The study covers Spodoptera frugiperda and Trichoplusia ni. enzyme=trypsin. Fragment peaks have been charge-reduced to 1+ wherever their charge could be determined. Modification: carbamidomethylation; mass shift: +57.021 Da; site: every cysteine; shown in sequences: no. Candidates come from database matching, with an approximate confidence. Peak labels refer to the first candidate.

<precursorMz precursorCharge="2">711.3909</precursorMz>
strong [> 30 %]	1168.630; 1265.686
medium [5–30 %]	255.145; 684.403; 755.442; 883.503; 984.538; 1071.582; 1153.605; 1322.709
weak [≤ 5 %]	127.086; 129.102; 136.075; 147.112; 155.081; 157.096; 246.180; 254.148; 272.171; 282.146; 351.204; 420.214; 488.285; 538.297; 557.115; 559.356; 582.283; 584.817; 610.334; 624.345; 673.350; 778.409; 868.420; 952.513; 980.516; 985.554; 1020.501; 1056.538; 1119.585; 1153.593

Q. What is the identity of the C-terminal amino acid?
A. The residue is lysine (K).

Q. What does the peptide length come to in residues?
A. Residues: 16.

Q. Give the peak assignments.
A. 147.112 is y1, 246.180 is y2, 488.285 is y5, 684.403 is y7, 755.442 is y8, 883.503 is y10, 984.538 is y11, 1071.582 is y12, 1168.630 is y13, 584.817 is y13++, 1265.686 is y14, 1322.709 is y15, 157.096 is b2, 254.148 is b3, 351.204 is b4, 624.345 is y14-H2O++, 129.102 is a2, 127.086 is int. GP-CO, 155.081 is int. GP, 282.146 is int. PPS, 538.297 is int. PVGGQV

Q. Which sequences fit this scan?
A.
  VGPPSTGAAPVGGQVK: secure

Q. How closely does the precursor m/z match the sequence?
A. The error is -0.1 ppm relative to the theoretical m/z of 711.3910.